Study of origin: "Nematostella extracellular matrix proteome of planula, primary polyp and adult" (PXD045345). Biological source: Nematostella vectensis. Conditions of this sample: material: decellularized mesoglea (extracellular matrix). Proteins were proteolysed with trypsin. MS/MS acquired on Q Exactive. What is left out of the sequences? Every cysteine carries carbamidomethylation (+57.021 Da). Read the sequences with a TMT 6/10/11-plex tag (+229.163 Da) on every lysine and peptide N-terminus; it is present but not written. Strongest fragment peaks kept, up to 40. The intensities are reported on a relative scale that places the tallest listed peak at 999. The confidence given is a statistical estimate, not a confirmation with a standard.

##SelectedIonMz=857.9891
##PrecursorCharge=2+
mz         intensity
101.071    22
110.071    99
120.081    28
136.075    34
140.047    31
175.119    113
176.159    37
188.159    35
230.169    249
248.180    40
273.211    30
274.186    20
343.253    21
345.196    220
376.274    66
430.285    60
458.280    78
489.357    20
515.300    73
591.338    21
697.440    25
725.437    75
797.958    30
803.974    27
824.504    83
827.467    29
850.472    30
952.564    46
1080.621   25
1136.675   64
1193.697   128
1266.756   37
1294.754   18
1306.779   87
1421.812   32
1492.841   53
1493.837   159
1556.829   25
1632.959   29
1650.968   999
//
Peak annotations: 175.119 (y1 +R) | 274.186 (y2 +V) | 345.196 (b1 +D) | 458.280 (b2 +I) | 515.300 (b3 +G) | 725.437 (b5 +PL) | 824.504 (b6 +V) | 952.564 (b7 +Q) | 1080.621 (b8 +Q) | 1294.754 (b10 +TI) | 827.467 (y7-64) | 1136.675 (y10-64) | 1193.697 (y11-64) | 1306.779 (y12-64) | 430.285 (a2) | 697.440 (a5) | 1266.756 (a10) | 101.071 (imm. Q) | 230.169 (whole tag)
Plausible peptides:
1) DIGPLVQQTIM(+15.99)VR (99%)
Mods: oxidation on M11
Molecular formula: C72[13C]4H132N19[15N]O22S
Protein match: Integrin alpha-2 domain-containing protein (NEMVEDRAFT_v1g196726, A7RG71)
Protein's organism: Nematostella vectensis
Residues whose order the peaks leave open: P4-L5, T9-I10